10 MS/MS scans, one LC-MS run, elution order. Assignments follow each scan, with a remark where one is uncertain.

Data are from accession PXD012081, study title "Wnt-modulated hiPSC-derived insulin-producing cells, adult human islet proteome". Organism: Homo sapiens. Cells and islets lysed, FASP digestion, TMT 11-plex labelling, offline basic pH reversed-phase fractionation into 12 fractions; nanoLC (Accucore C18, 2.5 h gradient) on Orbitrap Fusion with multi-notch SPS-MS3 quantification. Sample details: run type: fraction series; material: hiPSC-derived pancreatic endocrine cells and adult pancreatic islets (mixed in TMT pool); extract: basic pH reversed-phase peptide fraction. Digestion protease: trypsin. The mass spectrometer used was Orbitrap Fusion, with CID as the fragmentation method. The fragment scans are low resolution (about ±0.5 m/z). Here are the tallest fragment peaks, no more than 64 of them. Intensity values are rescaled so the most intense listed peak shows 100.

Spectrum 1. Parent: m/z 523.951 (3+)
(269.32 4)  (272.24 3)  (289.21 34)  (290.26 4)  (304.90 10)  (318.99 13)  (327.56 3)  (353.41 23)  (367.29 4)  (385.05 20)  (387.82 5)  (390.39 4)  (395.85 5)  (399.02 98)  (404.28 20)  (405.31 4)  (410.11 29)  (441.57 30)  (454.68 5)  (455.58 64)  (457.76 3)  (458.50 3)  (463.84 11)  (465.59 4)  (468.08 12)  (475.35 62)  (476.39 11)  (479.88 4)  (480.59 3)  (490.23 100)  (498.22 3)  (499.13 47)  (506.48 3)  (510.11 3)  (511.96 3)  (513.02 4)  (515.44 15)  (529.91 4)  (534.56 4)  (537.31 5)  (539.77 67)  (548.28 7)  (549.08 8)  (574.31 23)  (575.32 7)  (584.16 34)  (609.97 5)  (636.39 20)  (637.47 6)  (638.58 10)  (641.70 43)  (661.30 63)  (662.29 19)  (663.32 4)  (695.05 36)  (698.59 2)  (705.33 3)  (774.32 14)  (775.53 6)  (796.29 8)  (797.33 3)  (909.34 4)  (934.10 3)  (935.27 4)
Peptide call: (+229.16)-HLGVC(+57.02)ISVAN(+0.98)NR
Estimated confidence: high, 85%
Could also be: (+229.16)-HIGVC(+57.02)ISVAN(+0.98)NR (very low, 15%)
Leucine and isoleucine cannot be told apart here.
Precursor neutral mass: 1568.831 Da
Peak annotations (first sequence): 289.21 -> y2, 404.28 -> y3, 475.35 -> y4, 574.31 -> y5, 661.30 -> y6, 774.32 -> y7, 387.82 -> y7^2, 468.08 -> y8^2, 367.29 -> b1, 537.31 -> b3, 636.39 -> b4, 318.99 -> b4^2, 399.02 -> b5^2, 455.58 -> b6^2, 499.13 -> b7^2, 548.28 -> b8^2, 584.16 -> b9^2, 641.70 -> b10^2, 405.31 -> y3 M+1, 476.39 -> y4 M+1, 575.32 -> y5 M+1, 637.47 -> b4 M+1, 662.29 -> y6 M+1

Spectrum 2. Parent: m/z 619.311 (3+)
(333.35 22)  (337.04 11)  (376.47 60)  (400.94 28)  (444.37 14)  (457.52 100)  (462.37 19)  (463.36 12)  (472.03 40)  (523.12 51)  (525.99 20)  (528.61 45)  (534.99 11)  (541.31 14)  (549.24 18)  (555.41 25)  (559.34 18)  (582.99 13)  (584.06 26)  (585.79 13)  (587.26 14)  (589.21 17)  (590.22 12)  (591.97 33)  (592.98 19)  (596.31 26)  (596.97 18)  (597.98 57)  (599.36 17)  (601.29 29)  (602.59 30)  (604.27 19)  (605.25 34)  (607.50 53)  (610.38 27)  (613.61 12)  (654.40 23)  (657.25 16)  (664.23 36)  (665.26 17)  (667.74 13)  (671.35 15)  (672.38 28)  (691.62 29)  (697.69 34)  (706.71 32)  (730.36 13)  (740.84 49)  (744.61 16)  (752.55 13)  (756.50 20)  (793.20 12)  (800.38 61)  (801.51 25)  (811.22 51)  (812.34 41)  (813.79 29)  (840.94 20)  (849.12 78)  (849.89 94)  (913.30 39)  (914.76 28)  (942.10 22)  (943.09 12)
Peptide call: (+229.16)-IESIQLMM(+15.99)DSETGR picked at isotope +1
Estimated confidence: very high, 98%
Could also be: none
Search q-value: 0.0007 | From protein: RNA-binding protein 39 (RBM39, Q14498) | Precursor neutral mass: 1854.911 Da (M+1 peak)
Peak annotations: 549.24 -> y5, 664.23 -> y6, 811.22 -> y7, 528.61 -> y9^2, 591.97 -> y10^2, 559.34 -> b3, 672.38 -> b4, 800.38 -> b5, 523.12 -> b7^2, 596.31 -> b8^2, 697.69 -> b10^2, 840.94 -> b13^2, 665.26 -> y6 M+1, 801.51 -> b5 M+1

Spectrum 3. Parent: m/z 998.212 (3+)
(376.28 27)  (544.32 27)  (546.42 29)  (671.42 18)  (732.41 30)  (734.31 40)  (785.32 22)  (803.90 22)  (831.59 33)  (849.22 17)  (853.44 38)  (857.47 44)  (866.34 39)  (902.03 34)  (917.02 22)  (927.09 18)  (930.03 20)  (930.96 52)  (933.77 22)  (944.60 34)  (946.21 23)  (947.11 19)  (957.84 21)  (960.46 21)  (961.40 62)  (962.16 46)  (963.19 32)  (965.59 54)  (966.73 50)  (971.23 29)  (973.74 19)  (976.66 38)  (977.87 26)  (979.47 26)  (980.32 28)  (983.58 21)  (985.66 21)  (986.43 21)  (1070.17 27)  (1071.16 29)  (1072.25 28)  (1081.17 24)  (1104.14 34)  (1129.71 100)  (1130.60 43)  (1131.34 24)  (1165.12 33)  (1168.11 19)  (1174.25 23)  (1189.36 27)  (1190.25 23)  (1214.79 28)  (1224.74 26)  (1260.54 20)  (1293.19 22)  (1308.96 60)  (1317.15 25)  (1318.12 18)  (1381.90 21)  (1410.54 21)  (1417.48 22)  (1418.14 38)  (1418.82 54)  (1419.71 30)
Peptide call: (+229.16)-EANIQAVDSEVGLTK(+229.16)EDTQEK(+229.16) picked at isotope +1
Estimated confidence: very high, 99%
Could also be: none
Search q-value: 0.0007 | From protein: STE20-like serine/threonine-protein kinase (SLK, Q9H2G2) | Precursor neutral mass: 2991.614 Da (M+1 peak)
Peak annotations: 376.28 -> y1, 734.31 -> y4, 803.90 -> y10^2, 853.44 -> y11^2, 961.40 -> y13^2, 1104.14 -> y16^2, 1168.11 -> y17^2, 1224.74 -> y18^2, 1317.15 -> y20^2, 544.32 -> b3, 785.32 -> b5, 1129.71 -> b17^2, 1308.96 -> b20^2, 960.46 -> y6-H2O

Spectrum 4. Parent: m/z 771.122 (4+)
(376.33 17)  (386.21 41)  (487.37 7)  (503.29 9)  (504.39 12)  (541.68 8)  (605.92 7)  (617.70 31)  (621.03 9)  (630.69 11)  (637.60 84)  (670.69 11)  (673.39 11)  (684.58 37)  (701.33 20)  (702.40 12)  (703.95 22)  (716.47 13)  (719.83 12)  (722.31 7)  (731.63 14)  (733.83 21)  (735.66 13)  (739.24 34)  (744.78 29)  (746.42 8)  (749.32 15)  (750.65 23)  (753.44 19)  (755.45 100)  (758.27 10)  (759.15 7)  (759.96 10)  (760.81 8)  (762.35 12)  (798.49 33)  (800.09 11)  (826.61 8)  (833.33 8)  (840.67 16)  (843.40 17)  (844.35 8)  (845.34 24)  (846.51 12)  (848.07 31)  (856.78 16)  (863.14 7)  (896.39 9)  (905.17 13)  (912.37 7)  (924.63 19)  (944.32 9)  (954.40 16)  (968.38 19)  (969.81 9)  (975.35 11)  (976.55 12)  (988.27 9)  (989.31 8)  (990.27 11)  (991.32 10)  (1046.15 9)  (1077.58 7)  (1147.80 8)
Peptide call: (+229.16)-TLSVAAAFNEDEDSEPEEM(+15.99)PPEAK(+229.16) picked at isotope +1
Estimated confidence: moderate, 65%
Could also be: (+229.16)-TLSVAAAFNEDEDSEP(+15.99)EEMPPEAK(+229.16) picked at isotope +1 (very low, 15%); other (very low, 20%)
The site of the modification is ambiguous.
Precursor neutral mass: 3080.459 Da (M+1 peak)
Peak annotations (first sequence): 376.33 -> y1, 673.39 -> y4, 744.78 -> y11^2, 924.63 -> y14^2, 1046.15 -> y16^2, 701.33 -> b5, 843.40 -> b7, 739.24 -> b12^2, 840.67 -> b14^2, 905.17 -> b15^2, 503.29 -> a3, 702.40 -> b5 M+1, 844.35 -> b7 M+1

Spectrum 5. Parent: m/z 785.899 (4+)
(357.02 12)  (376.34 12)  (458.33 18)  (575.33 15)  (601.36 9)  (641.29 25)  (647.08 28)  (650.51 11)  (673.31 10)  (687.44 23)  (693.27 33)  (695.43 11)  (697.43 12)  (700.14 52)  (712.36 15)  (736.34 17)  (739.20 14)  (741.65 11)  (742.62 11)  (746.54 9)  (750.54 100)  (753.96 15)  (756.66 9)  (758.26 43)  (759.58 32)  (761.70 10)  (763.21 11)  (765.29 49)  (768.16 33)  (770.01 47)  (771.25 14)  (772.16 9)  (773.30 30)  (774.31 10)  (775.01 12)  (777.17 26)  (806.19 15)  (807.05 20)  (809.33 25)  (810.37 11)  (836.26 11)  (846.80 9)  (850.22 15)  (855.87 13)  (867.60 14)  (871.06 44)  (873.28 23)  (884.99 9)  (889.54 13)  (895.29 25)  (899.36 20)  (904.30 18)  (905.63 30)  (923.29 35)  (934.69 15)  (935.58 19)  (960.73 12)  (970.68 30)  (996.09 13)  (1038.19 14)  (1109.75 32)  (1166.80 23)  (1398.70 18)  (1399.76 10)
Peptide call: (+229.16)-LN(+0.98)QSQREELGLIEQAYDNPHEALSR
Estimated confidence: high, 90%
Could also be: none
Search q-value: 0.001 | From protein: Pre-mRNA-processing-splicing factor 8 (PRPF8, Q6P2Q9) | Precursor neutral mass: 3139.567 Da
Peak annotations: 575.33 -> y5, 712.36 -> y6, 809.33 -> y7, 923.29 -> y8, 601.36 -> y10^2, 765.29 -> y13^2, 895.29 -> y23^3, 458.33 -> b2, 673.31 -> b4, 693.27 -> b10^2, 871.06 -> b13^2, 970.68 -> b15^2, 1109.75 -> b17^2, 1166.80 -> b18^2, 899.36 -> b21^3, 960.73 -> b23^3, 695.43 -> y6-NH3, 810.37 -> y7 M+1

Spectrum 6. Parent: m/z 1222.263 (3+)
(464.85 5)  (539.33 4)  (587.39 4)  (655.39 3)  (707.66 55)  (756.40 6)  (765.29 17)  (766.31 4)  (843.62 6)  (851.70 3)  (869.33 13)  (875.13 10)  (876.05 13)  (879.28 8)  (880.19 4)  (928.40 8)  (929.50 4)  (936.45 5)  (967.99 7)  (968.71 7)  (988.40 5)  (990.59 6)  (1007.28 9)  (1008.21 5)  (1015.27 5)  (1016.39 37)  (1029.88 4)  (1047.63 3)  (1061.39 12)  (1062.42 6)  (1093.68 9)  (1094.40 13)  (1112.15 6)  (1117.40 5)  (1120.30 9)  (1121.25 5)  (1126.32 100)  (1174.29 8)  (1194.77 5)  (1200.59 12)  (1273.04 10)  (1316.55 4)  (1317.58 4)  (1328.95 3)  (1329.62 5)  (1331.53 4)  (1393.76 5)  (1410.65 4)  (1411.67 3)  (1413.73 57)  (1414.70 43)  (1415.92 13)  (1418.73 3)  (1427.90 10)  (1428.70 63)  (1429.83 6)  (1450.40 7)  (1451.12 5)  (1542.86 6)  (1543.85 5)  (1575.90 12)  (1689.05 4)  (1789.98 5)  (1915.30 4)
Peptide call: (+229.16)-K(+229.16)PEDWDEEM(+15.99)DGEWEPPVIQNPEYK(+229.16) picked at isotope +1
Estimated confidence: moderate, 80%
Could also be: other (very low, 20%)
Precursor neutral mass: 3663.767 Da (M+1 peak)
Peak annotations: 539.33 -> y2, 765.29 -> y4, 879.28 -> y5, 1007.28 -> y6, 1120.30 -> y7, 1316.55 -> y9, 1413.73 -> y10, 707.66 -> y10^2, 1542.86 -> y11, 1015.27 -> y15^2, 587.39 -> b1, 928.40 -> b4, 464.85 -> b4^2, 875.13 -> b10^2, 1061.39 -> b13^2, 1126.32 -> b14^2, 1174.29 -> b15^2, 1273.04 -> b17^2, 1328.95 -> b18^2, 766.31 -> y4 M+1, 880.19 -> y5 M+1, 1008.21 -> y6 M+1, 1121.25 -> y7 M+1, 1317.58 -> y9 M+1, 1414.70 -> y10 M+1, 1543.85 -> y11 M+1

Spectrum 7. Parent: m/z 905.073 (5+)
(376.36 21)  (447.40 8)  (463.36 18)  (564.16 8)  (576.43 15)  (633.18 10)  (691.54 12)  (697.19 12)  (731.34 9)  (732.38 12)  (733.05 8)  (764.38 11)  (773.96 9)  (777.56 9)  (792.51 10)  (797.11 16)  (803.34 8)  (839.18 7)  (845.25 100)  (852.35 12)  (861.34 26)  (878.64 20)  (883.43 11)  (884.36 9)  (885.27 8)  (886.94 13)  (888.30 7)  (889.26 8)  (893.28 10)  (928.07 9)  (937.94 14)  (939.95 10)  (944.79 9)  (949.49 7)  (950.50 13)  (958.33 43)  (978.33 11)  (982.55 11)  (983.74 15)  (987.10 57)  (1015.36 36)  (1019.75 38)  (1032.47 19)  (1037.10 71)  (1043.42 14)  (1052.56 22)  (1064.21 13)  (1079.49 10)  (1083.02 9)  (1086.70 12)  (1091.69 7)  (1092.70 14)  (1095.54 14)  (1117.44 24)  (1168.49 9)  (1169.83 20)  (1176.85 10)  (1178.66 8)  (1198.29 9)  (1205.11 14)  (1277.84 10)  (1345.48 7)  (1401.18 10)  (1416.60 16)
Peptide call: (+229.16)-SQSN(+0.98)GVLATENK(+229.16)PLGFSFGC(+57.02)SSAQEAQK(+229.16)DTDLSK(+229.16) picked at isotope +2
Estimated confidence: high, 85%
Could also be: other (very low, 15%)
From protein: Lysine-specific demethylase 3B (KDM3B, Q7LBC6) | Precursor neutral mass: 4520.329 Da (M+2 peak)
Peak annotations: 376.36 -> y1, 463.36 -> y2, 576.43 -> y3, 691.54 -> y4, 792.51 -> y5, 633.18 -> y7^2, 697.19 -> y8^2, 797.11 -> y10^2, 983.74 -> y14^2, 777.56 -> y17^3, 1416.60 -> y22^2, 944.79 -> y22^3, 1178.66 -> y26^3, 803.34 -> b6, 845.25 -> b12^2, 1095.54 -> b17^2, 1277.84 -> b20^2, 1205.11 -> b28^3, 1086.70 -> b17-H2O^2

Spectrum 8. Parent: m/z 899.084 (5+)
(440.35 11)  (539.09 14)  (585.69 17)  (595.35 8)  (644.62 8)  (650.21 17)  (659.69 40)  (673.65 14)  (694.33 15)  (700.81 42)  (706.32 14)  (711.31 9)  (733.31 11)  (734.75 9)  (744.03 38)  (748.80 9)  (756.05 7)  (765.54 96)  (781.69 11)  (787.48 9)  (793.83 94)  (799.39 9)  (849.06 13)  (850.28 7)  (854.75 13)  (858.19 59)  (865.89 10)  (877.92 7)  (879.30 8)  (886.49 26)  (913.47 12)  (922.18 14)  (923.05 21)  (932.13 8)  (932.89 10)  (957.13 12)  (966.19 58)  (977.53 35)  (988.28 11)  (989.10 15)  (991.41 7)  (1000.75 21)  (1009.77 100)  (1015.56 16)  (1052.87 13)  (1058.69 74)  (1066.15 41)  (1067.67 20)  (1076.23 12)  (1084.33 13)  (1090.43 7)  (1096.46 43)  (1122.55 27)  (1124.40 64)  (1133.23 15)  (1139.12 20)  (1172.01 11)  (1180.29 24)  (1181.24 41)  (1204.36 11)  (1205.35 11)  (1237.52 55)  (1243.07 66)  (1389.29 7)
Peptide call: (+229.16)-FAM(+15.99)VAPDVQIEDGK(+229.16)GTILISSEEGETEANNHK(+229.16)K(+229.16) picked at isotope +1
Estimated confidence: low, 55%
Could also be: (+229.16)-FAM(+15.99)VAPDVQ(+0.98)IEDGK(+229.16)GTILISSEEGETEANNHK(+229.16)K(+229.16) (very low, 20%); (+229.16)-FAM(+15.99)VAPDVQIEDGK(+229.16)GTILISSEEGETEANN(+0.98)HK(+229.16)K(+229.16) (very low, 5%); other (very low, 20%)
Precursor neutral mass: 4490.384 Da (M+1 peak)
Peak annotations (first sequence): 733.31 -> y2, 858.19 -> y11^2, 966.19 -> y13^2, 1066.15 -> y15^2, 1122.55 -> y16^2, 1096.46 -> y24^3, 1139.12 -> y25^3, 1243.07 -> y28^3, 595.35 -> b3, 694.33 -> b4, 765.54 -> b5, 977.53 -> b7, 1067.67 -> b16^2, 1124.40 -> b17^2, 1237.52 -> b19^2, 756.05 -> y9-H2O^2, 1090.43 -> y24-H2O^3, 1009.77 -> y14^2 or y22-H2O^3

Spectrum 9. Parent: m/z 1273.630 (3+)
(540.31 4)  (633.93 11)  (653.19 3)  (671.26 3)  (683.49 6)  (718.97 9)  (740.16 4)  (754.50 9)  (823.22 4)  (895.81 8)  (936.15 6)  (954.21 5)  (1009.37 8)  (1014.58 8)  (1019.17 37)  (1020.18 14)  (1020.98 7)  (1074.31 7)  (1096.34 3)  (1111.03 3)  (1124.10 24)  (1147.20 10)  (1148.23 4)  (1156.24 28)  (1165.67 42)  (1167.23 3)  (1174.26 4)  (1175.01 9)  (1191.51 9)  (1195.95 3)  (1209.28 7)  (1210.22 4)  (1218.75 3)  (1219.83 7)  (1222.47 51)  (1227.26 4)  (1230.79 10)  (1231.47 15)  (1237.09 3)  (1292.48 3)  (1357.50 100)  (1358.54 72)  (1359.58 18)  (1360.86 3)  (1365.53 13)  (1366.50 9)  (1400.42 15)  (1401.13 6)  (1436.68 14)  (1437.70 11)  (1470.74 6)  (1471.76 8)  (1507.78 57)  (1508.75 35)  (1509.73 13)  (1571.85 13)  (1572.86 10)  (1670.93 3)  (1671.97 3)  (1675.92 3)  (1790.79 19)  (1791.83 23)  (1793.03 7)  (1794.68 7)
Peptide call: (+229.16)-HQQEQEAEGVAAPADPEMVTLPLQPSSTMGQVGR picked at isotope +1
Estimated confidence: high, 90%
Could also be: none
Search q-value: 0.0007 | From protein: Bcl-2 homologous antagonist/killer (BAK1, Q16611) | Precursor neutral mass: 3817.868 Da (M+1 peak)
Peak annotations: 1019.17 -> y10, 1357.50 -> y13, 1470.74 -> y14, 1571.85 -> y15, 1670.93 -> y16, 1014.58 -> y19^2, 1156.24 -> y22^2, 1227.26 -> y24^2, 1009.37 -> b6, 633.93 -> b9^2, 1365.53 -> b10, 683.49 -> b10^2, 1436.68 -> b11, 718.97 -> b11^2, 1507.78 -> b12, 754.50 -> b12^2, 1675.92 -> b14, 1790.79 -> b15, 895.81 -> b15^2, 1074.31 -> b18^2, 1124.10 -> b19^2, 1175.01 -> b20^2, 1231.47 -> b21^2, 1400.42 -> b24^2, 1165.67 -> b20-H2O^2, 1147.20 -> y22-H2O^2 or y11, 1191.51 -> y23^2 or b8-H2O, 1222.47 -> b21-H2O^2 or b21-NH3^2, 1020.18 -> y10 M+1, 1358.54 -> y13 M+1, 1366.50 -> b10 M+1, 1437.70 -> b11 M+1, 1508.75 -> b12 M+1, 1572.86 -> y15 M+1, 1791.83 -> b15 M+1

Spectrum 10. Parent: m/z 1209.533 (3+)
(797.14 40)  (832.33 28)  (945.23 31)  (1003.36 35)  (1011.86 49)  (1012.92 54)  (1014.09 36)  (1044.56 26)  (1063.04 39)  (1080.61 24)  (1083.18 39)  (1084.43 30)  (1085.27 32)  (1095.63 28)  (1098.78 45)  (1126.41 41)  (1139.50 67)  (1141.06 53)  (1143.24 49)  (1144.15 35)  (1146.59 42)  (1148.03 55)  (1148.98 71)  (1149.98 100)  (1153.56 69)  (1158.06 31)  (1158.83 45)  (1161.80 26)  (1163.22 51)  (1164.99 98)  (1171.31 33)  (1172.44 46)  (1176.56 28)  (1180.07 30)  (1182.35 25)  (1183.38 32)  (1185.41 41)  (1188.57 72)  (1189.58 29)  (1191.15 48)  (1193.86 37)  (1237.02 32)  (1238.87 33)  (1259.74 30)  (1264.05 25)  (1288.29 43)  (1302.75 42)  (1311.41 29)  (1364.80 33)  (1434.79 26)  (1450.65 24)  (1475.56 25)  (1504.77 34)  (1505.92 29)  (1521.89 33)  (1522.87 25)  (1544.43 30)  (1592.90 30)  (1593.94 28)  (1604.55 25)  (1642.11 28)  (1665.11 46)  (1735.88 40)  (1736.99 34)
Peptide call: (+229.16)-SFVEVNEEGTEAAAASSC(+57.02)FVVAEC(+57.02)C(+57.02)M(+15.99)ESGPR picked at isotope +1
Estimated confidence: low, 50%
Could also be: (+229.16)-SFVEVNEEGTEAAAASSC(+57.02)FVVAEC(+57.02)C(+57.02)MESGP(+15.99)R picked at isotope +1 (very low, 10%); other (low, 40%)
The site of the modification is ambiguous.
Precursor neutral mass: 3625.577 Da (M+1 peak)
Peak annotations (first sequence): 1311.41 -> y11, 1450.65 -> b11, 1521.89 -> b12, 1592.90 -> b13, 1158.06 -> b20^2, 1522.87 -> b12 M+1, 1593.94 -> b13 M+1